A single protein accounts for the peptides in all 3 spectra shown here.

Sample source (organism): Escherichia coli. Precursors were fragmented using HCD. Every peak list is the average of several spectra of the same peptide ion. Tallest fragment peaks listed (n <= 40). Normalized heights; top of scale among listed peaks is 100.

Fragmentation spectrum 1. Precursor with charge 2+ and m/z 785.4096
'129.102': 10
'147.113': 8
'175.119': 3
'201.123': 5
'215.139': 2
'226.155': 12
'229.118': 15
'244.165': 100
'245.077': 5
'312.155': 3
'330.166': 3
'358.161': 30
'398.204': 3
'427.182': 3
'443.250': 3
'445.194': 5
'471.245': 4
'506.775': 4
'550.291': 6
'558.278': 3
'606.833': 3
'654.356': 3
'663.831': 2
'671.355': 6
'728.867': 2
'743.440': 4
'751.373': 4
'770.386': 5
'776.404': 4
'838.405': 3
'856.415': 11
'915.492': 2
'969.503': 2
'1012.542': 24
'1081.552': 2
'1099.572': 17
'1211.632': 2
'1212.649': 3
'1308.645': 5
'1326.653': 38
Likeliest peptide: LDEISPGDKQKDPK 0.99
What each peak is: 244.165 -> y2 | 1326.653 -> b12 | 358.161 -> b3 | 1012.542 -> y9 | 1099.572 -> y10 | 229.118 -> b2 | 226.155 -> y2-H2O | 129.102 -> y1-H2O | 147.113 -> y1 | 550.291 -> y10(2+) | 671.355 -> y12(2+) | 1308.645 -> b12-H2O | 201.123 -> a2 | 445.194 -> internal DEIS | 245.077 -> internal DE | 506.775 -> y9(2+) | 743.440 -> y6 | 471.245 -> b4 | 776.404 -> precursor-H2O(2+) | 558.278 -> b5 | 443.250 -> a4 | 330.166 -> a3 | 398.204 -> internal PGDK | 1212.649 -> y11 | 606.833 -> y11(2+) | 654.356 -> internal PGDKQK | 915.492 -> y8 | 728.867 -> y13(2+) | 1211.632 -> b11 | 663.831 -> b12(2+)

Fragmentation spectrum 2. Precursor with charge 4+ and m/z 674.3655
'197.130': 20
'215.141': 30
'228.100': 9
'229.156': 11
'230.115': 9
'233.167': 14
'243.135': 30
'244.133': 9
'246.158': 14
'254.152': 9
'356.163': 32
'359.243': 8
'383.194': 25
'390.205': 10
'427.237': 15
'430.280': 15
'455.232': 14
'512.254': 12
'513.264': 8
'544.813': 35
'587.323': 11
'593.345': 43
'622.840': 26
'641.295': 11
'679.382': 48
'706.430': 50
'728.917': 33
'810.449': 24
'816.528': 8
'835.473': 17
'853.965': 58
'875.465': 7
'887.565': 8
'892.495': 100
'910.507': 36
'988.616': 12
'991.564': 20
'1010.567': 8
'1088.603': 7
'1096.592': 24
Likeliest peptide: LEFLGDSILSYVIANALYHRFPR 0.99
What each peak is: 853.965 -> y14(2+) | 679.382 -> y11(2+) | 910.507 -> y15(2+) | 728.917 -> y12(2+) | 243.135 -> b2 | 215.141 -> a2 | 622.840 -> y10(2+) | 810.449 -> y13(2+) | 1096.592 -> y19(2+) | 587.323 -> y9(2+) | 390.205 -> b3 | 1010.567 -> y17(2+) | 875.465 -> b8

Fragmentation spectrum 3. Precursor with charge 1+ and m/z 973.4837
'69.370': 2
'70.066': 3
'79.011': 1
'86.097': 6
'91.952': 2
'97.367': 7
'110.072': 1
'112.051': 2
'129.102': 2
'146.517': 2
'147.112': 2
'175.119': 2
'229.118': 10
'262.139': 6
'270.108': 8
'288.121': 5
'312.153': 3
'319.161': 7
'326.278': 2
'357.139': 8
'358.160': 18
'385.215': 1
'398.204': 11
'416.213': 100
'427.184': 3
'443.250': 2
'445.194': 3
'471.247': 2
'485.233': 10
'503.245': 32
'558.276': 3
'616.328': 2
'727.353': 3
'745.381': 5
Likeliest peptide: LDEISPGDK 0.99
What each peak is: 416.213 -> y4 | 503.245 -> y5 | 358.160 -> b3 | 398.204 -> y4-H2O | 485.233 -> y5-H2O | 229.118 -> b2 | 357.139 -> internal SPGD | 270.108 -> internal PGD | 319.161 -> y3 | 86.097 -> Imm-L/I | 262.139 -> y2 | 558.276 -> b5 | 70.066 -> Imm-P | 445.194 -> internal DEIS | 147.112 -> y1 | 129.102 -> y1-H2O | 616.328 -> y6 | 471.247 -> b4 | 443.250 -> a4

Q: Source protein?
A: Ribonuclease 3 (rnc, P0A7Y0).

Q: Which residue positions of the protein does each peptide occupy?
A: LEFLGDSILSYVIANALYHRFPR (40-62), LDEISPGDK (144-152), LDEISPGDKQKDPK (144-157).

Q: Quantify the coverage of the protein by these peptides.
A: The peptides cover 37 of the 226 residues, i.e. 16%.